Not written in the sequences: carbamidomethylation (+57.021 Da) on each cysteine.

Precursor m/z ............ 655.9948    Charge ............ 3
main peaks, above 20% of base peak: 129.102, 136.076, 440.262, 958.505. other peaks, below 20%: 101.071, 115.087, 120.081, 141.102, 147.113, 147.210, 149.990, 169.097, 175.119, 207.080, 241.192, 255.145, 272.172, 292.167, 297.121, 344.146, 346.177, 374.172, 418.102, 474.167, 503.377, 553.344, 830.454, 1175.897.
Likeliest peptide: (pyro)-QYVIDDYKQYNLPAPR
Reliability: very likely, 90%
Alternative assignments: none found
Mods: cyclisation to pyroglutamate on the N-terminus | Chemical formula: C91H132N22O27 | Explained intensity: 64% | Cleavages seen: 7 of 15 | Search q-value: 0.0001 | Taxon: Cupriavidus necator | Precursor neutral mass: 1964.963 Da | Stretches of unproven order: Q1-V3, I4-K8, Y10-N11, P13-A14
Fragment matches: 101.071 = imm(Q), 136.076 = imm(Y), 141.102 = internal-PA-CO, 169.097 = internal-PA, 175.119 = y1, 255.145 = y2-NH3, 272.172 = y2, 292.167 = internal-YK, 344.146 = internal-IDD, 346.177 = a3, 374.172 = b3, 440.262 = y4, 553.344 = y5, 830.454 = y7, 958.505 = y8

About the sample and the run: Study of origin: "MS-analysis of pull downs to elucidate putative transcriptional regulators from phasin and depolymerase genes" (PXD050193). The sample comes from Cupriavidus necator H16. Experimental condition: strain: Re2058/pCB113 (derived from H16); material: promoter pull-down eluate from crude protein extract; medium: mineral salts medium with canola oil and urea; treatment: promoter DNA pull-down. The enzyme used for digestion was trypsin. The measurements were made on Q Exactive HF. Fragment m/z values are singly charged equivalents where a charge could be assigned, and as recorded otherwise.